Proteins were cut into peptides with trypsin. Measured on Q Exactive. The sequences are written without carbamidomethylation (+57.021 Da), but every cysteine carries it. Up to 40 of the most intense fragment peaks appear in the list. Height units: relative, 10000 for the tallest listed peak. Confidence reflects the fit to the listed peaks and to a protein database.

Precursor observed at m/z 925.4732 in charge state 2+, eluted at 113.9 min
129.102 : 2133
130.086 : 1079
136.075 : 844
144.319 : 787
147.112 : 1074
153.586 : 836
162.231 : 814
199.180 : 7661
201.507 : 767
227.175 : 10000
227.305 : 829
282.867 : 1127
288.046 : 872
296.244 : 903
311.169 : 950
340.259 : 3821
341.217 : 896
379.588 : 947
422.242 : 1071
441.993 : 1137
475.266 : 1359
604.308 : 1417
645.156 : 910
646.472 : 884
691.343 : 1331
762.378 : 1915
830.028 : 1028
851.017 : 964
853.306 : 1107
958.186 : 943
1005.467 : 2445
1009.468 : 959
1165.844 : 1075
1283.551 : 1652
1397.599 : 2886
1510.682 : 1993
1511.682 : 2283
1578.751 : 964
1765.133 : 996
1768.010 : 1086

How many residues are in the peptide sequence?
Number of residues: 16.

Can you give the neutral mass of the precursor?
That works out to 1848.932 Da: (m/z − 1.00728) × 2.

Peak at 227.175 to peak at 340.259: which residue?
The step is 113.084; leucine or isoleucine (L/I) has residue mass 113.084 and matches it.

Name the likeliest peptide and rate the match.
LIILNDYDQASEWAAK
Reliability: secure, 99%

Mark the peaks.
129.10 is y_1-H2O, 130.09 is y_1-NH3, 136.08 is Imm-Y, 147.11 is y_1, 199.18 is a_2, 227.18 is b_2, 340.26 is b_3, 341.22 is int(ILN), 475.27 is y_4, 604.31 is y_5, 691.34 is y_6, 762.38 is y_7, 1005.47 is y_9, 1283.55 is y_11, 1397.60 is y_12, 1510.68 is y_13, 1511.68 is y_13 isotope